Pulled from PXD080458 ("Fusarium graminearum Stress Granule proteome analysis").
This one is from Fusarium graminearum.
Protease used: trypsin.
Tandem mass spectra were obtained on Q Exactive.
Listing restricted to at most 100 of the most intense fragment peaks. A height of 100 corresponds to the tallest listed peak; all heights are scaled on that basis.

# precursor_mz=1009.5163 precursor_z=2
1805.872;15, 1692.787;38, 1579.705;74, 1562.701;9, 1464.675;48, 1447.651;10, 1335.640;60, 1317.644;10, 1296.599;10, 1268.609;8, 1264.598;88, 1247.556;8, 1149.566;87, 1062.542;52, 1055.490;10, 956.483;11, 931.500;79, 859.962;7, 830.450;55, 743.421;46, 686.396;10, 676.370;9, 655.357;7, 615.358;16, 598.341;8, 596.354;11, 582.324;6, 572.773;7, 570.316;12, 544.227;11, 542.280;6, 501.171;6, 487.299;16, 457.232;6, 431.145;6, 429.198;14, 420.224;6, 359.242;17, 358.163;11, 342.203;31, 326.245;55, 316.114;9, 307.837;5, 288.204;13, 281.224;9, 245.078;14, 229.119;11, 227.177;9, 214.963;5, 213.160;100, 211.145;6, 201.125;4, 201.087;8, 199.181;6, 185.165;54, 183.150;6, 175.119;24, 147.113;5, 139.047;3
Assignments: 175.119 = y1 | 288.204 = y2 | 359.242 = y3 | 487.299 = y4 | 615.358 = y5 | 686.396 = y6 | 743.421 = y7 | 830.450 = y8 | 931.500 = y9 | 1062.542 = y10 | 1149.566 = y11 | 1264.598 = y12 | 1335.640 = y13 | 1464.675 = y14 | 1579.705 = y15 | 1692.787 = y16 | 1805.872 = y17 | 213.160 = b2 | 326.245 = b3 | 1447.651 = y14-17 | 185.165 = a2 | 199.181 = int(IL-28) | 201.087 = int(EA) | 201.125 = int(LD-28) | 227.177 = int(IL) | 229.119 = int(LD) | 245.078 = int(DE) | 316.114 = int(DEA) | 342.203 = int(ILD) | 358.163 = int(LDE) | 429.198 = int(LDEA) | 431.145 = int(DEAD)
Candidates: {"LVILDEADSMTSGAQQALR": 0.99}
Modifications: none; Formula: C84H144N24O31S; Calculated monoisotopic mass: 2017.0150 Da; Precursor mass error: +1.5 ppm; Share of listed intensity explained: 84%; Bond coverage: 17 of 18; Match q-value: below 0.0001; Measured neutral mass: 2017.018 Da